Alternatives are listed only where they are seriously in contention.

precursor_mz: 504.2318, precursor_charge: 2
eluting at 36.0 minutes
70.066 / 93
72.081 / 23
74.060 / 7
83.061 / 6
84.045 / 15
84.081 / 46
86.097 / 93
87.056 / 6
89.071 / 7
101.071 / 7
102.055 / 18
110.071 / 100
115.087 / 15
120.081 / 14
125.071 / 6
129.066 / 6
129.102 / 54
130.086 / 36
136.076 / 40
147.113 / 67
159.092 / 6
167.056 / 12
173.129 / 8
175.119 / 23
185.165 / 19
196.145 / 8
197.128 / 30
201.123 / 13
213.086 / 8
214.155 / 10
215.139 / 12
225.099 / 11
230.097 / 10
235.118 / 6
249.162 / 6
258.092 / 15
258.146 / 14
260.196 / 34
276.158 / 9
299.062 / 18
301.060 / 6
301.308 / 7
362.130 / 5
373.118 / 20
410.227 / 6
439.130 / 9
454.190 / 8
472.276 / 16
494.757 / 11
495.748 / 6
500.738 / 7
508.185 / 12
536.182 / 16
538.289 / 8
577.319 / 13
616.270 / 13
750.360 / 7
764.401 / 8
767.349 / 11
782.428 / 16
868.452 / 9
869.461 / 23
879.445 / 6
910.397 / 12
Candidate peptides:
1) PC(+57.02)DYPDIK, probability 0.99
PTMs: carbamidomethylation on C2
Calculated monoisotopic mass: 1006.4430 Da
Precursor mass error: +6.0 ppm
Share of listed intensity explained: 49%
Cleavages seen: 6 of 7
Protein: Complement factor H (CFH, P08603)
Location: 324-331
Observed mass: 1006.449 Da
Residues whose order the peaks leave open: P5-D6
Peak identities: imm(P) at 70.066, imm(L/I) at 86.097, y1 at 147.113, y1-H2O at 129.102, imm(K-NH3) at 84.081, imm(Y) at 136.076, y1-NH3 at 130.086, y2 at 260.196, b3 at 373.118, b4 at 536.182, y4 at 472.276, b2 at 258.092, a4 at 508.185, y7 at 910.397, a2 at 230.097, internal C(+57.02)DY at 439.130, y6 at 750.360

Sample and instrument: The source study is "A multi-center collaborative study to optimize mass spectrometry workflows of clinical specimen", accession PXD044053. Organism(s): Homo sapiens. The peptides result from digestion with trypsin. For these spectra the fragmentation method was HCD.